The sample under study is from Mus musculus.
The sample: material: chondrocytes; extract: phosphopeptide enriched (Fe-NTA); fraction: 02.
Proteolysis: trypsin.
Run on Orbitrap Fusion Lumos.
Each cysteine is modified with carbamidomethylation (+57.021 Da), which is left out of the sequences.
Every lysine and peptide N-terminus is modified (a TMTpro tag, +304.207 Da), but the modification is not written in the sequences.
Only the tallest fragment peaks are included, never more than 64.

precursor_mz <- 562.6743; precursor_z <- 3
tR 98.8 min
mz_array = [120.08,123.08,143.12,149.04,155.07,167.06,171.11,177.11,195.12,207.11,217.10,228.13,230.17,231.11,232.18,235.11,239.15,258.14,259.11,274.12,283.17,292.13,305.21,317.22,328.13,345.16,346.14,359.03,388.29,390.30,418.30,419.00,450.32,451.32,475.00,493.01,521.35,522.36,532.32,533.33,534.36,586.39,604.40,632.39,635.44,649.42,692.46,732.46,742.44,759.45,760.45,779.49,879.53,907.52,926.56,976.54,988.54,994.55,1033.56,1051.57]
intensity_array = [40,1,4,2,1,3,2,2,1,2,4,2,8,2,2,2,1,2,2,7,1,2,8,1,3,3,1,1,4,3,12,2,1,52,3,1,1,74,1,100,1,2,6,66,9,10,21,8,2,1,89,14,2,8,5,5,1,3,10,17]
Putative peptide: LDVQFSGLAK
Match confidence: 0.99
Lower-ranked matches: none found
Modified residues: only the fixed ones
Error: +0.1 ppm
From protein: Filamin-A (Flna, Q8BTM8)
Species: Mus musculus
Observed mass: 1685.001 Da
Residues the ladder does not order: none
Fragment matches: {"120.08": "immonium F", "143.12": "int(GL-CO)", "171.11": "int(GL)", "207.11": "int(FS-CO)", "217.10": "int(FS-H2O)", "228.13": "int(VQ)", "235.11": "int(FS)", "258.14": "int(SGL)", "274.12": "int(FSG-H2O)", "292.13": "int(FSG)", "305.21": "tag ion", "390.30": "a1", "418.30": "b1", "451.32": "y1", "522.36": "y2", "533.33": "b2", "604.40": "a3", "632.39": "b3", "635.44": "y3", "692.46": "y4", "732.46": "a4", "742.44": "b4-H2O", "760.45": "b4", "779.49": "y5", "879.53": "a5", "907.52": "b5", "926.56": "y6", "976.54": "b6-H2O", "994.55": "b6", "1033.56": "b7-H2O", "1051.57": "b7"}